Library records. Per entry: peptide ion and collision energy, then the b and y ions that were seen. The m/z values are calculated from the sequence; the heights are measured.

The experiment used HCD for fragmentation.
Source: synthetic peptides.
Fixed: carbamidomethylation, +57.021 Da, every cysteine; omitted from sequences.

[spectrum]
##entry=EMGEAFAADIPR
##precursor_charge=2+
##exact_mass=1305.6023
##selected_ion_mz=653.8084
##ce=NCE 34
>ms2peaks
• mz 175.119 abund 97 "y_1"
• mz 261.090 abund 22 "b_2"
• mz 272.172 abund 50 "y_2"
• mz 318.112 abund 21 "b_3"
• mz 385.256 abund 78 "y_3"
• mz 447.154 abund 4 "b_4"
• mz 500.283 abund 21 "y_4"
• mz 571.320 abund 47 "y_5"
• mz 642.357 abund 97 "y_6"
• mz 789.425 abund 100 "y_7"
• mz 860.462 abund 87 "y_8"
• mz 989.505 abund 21 "y_9"
• mz 1046.526 abund 92 "y_10"

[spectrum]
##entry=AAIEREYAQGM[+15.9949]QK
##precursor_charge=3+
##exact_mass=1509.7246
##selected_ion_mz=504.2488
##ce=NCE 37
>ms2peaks
• mz 143.081 abund 94 "b_2"
• mz 147.113 abund 61 "y_1"
• mz 275.171 abund 41 "y_2"
• mz 422.207 abund 20 "y_3"
• mz 479.228 abund 100 "y_4"
• mz 541.309 abund 8 "b_5"
• mz 563.769 abund 24 "y_9 2+"
• mz 607.287 abund 35 "y_5"
• mz 628.290 abund 75 "y_10 2+"
• mz 670.352 abund 59 "b_6"
• mz 678.324 abund 49 "y_6"
• mz 684.832 abund 98 "y_11 2+"
• mz 720.351 abund 37 "y_12 2+"
• mz 833.415 abund 61 "b_7"
• mz 904.452 abund 25 "b_8"
• mz 970.430 abund 8 "y_8"

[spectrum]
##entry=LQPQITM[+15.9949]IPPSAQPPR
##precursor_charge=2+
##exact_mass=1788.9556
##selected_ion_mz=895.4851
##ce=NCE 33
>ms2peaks
• mz 175.119 abund 5 "y_1"
• mz 242.150 abund 9 "b_2"
• mz 272.172 abund 1 "y_2"
• mz 339.203 abund 20 "b_3"
• mz 369.224 abund 12 "y_3"
• mz 425.233 abund 2 "y_8 2+"
• mz 467.261 abund 2 "b_4"
• mz 497.283 abund 2 "y_4"
• mz 568.320 abund 1 "y_5"
• mz 580.345 abund 2 "b_5"
• mz 655.352 abund 1 "y_6"
• mz 681.393 abund 1 "b_6"
• mz 752.405 abund 6 "y_7"
• mz 774.914 abund 8 "y_14 2+"
• mz 828.428 abund 2 "b_7"
• mz 849.458 abund 100 "y_8"
• mz 941.512 abund 2 "b_8"
• mz 962.542 abund 13 "y_9"
• mz 1109.577 abund 6 "y_10"
• mz 1210.625 abund 16 "y_11"
• mz 1323.709 abund 8 "y_12"
• mz 1421.746 abund 1 "b_13"
• mz 1548.820 abund 7 "y_14"

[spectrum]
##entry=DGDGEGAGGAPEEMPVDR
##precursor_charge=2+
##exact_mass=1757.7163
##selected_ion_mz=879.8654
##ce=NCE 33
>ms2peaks
• mz 173.056 abund 10 "b_2"
• mz 175.119 abund 37 "y_1"
• mz 288.083 abund 7 "b_3"
• mz 290.146 abund 5 "y_2"
• mz 345.104 abund 6 "b_4"
• mz 486.267 abund 36 "y_4"
• mz 602.205 abund 4 "b_7"
• mz 617.308 abund 19 "y_5"
• mz 716.248 abund 5 "b_9"
• mz 746.350 abund 10 "y_6"
• mz 787.285 abund 4 "b_10"
• mz 972.445 abund 100 "y_8"
• mz 1043.483 abund 20 "y_9"
• mz 1100.504 abund 20 "y_10"
• mz 1157.526 abund 66 "y_11"
• mz 1228.563 abund 13 "y_12"
• mz 1285.584 abund 39 "y_13"

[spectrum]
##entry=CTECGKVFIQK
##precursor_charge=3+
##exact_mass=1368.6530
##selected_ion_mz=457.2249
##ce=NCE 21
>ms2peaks
• mz 147.113 abund 23 "y_1"
• mz 262.086 abund 20 "b_2"
• mz 268.166 abund 5 "y_4 2+"
• mz 275.171 abund 6 "y_2"
• mz 317.700 abund 6 "y_5 2+"
• mz 368.641 abund 8 "b_6 2+"
• mz 381.747 abund 2 "y_6 2+"
• mz 388.255 abund 13 "y_3"
• mz 391.128 abund 6 "b_3"
• mz 410.258 abund 19 "y_7 2+"
• mz 418.175 abund 7 "b_7 2+"
• mz 490.273 abund 45 "y_8 2+"
• mz 491.710 abund 10 "b_8 2+"
• mz 535.324 abund 31 "y_4"
• mz 548.252 abund 9 "b_9 2+"
• mz 551.159 abund 4 "b_4"
• mz 554.795 abund 100 "y_9 2+"
• mz 605.318 abund 62 "y_10 2+"
• mz 608.180 abund 3 "b_5"
• mz 612.281 abund 7 "b_10 2+"
• mz 634.392 abund 19 "y_5"
• mz 736.275 abund 5 "b_6"
• mz 819.509 abund 2 "y_7"
• mz 835.344 abund 3 "b_7"
• mz 982.412 abund 5 "b_8"
• mz 1095.496 abund 3 "b_9"

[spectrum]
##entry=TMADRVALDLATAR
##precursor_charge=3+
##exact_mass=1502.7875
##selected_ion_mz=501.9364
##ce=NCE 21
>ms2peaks
• mz 233.095 abund 13 "b_2"
• mz 266.166 abund 2 "y_5 2+"
• mz 323.680 abund 2 "y_6 2+"
• mz 337.668 abund 2 "b_6 2+"
• mz 347.204 abund 9 "y_3"
• mz 373.187 abund 5 "b_7 2+"
• mz 380.222 abund 1 "y_7 2+"
• mz 415.740 abund 1 "y_8 2+"
• mz 418.241 abund 18 "y_4"
• mz 429.729 abund 3 "b_8 2+"
• mz 487.242 abund 9 "b_9 2+"
• mz 531.325 abund 8 "y_5"
• mz 543.325 abund 1 "y_10 2+"
• mz 543.784 abund 3 "b_10 2+"
• mz 600.838 abund 7 "y_11 2+"
• mz 636.357 abund 100 "y_12 2+"
• mz 646.352 abund 11 "y_6"
• mz 701.877 abund 9 "y_13 2+"
• mz 745.366 abund 6 "b_7"
• mz 759.436 abund 4 "y_7"
• mz 858.450 abund 3 "b_8"
• mz 973.477 abund 9 "b_9"

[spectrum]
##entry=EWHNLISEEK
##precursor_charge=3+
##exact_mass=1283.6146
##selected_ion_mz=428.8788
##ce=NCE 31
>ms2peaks
• mz 147.113 abund 21 "y_1"
• mz 246.619 abund 2 "y_4 2+"
• mz 276.155 abund 30 "y_2"
• mz 303.161 abund 1 "y_5 2+"
• mz 405.198 abund 5 "y_3"
• mz 453.188 abund 7 "b_3"
• mz 485.254 abund 3 "y_8 2+"
• mz 492.230 abund 100 "y_4"
• mz 567.231 abund 14 "b_4"
• mz 605.314 abund 12 "y_5"
• mz 680.315 abund 11 "b_5"
• mz 832.441 abund 2 "y_7"

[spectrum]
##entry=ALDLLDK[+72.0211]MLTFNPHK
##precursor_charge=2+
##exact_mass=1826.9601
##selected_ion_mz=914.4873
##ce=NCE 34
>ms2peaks
• mz 147.113 abund 20 "y_1"
• mz 185.128 abund 24 "b_2"
• mz 284.172 abund 15 "y_2"
• mz 300.155 abund 100 "b_3"
• mz 381.224 abund 53 "y_3"
• mz 413.239 abund 13 "b_4"
• mz 642.336 abund 9 "y_5"
• mz 743.383 abund 28 "y_6"
• mz 856.468 abund 19 "y_7"
• mz 972.507 abund 10 "b_8"
• mz 987.508 abund 19 "y_8"
• mz 1302.651 abund 20 "y_10"
• mz 1415.735 abund 13 "y_11"

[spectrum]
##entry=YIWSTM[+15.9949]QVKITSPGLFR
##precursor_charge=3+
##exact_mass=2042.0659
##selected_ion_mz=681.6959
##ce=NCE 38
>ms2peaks
• mz 175.119 abund 30 "y_1"
• mz 277.155 abund 14 "b_2"
• mz 295.176 abund 3 "y_5 2+"
• mz 322.187 abund 6 "y_2"
• mz 492.293 abund 4 "y_4"
• mz 589.346 abund 46 "y_5"
• mz 676.378 abund 36 "y_6"
• mz 696.887 abund 4 "y_12 2+"
• mz 747.411 abund 3 "y_13 2+"
• mz 777.425 abund 88 "y_7"
• mz 790.927 abund 10 "y_14 2+"
• mz 883.967 abund 9 "y_15 2+"
• mz 890.509 abund 84 "y_8"
• mz 1018.604 abund 100 "y_9"
• mz 1117.673 abund 32 "y_10"
• mz 1245.731 abund 14 "y_11"